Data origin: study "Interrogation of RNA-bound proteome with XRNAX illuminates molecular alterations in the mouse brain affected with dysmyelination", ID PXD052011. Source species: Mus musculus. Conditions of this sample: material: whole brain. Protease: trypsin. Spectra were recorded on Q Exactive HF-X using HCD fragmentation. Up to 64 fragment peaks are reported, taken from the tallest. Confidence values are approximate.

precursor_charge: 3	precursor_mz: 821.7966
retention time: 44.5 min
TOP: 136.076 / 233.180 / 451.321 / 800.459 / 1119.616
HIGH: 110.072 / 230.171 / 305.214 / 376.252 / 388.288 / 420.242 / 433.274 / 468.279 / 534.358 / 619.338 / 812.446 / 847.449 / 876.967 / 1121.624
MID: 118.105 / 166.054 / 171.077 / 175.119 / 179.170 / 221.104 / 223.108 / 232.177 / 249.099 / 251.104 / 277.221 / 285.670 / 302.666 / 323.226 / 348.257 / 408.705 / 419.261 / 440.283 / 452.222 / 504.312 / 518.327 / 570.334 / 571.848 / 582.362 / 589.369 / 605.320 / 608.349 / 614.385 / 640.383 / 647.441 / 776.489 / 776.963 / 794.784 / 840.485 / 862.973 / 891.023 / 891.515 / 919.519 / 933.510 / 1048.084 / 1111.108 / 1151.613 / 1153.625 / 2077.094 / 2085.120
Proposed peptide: (tmtpro)-AQDLDK(tmtpro)TQDELM(ox)K(tmtpro)
Posterior probability: 99%
Modifications: a TMTpro tag on the N-terminus, a TMTpro tag on K6, oxidation on M12 and a TMTpro tag on K13 | Molecular formula: C87[13C]21H182N20[15N]6O35S | Error: +7.0 ppm | Intensity explained: 35% | Cleavages seen: 9 of 12 | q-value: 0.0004 | Protein match: Band 4.1-like protein 3 (Epb41l3, Q9WV92) | Species: Mus musculus
What each peak is:
451.321,y1
840.485,y4
376.252,b1
504.312,b2
619.338,b3
847.449,b5
640.383,b6²⁺
812.446,b9²⁺
876.967,b10²⁺
933.510,b11²⁺
534.358,y2-CH4SO
647.441,y3-CH4SO
776.489,y4-CH4SO
891.515,y5-CH4SO
348.257,a1
800.459,p-CH4SO³⁺
305.214,cleaved tag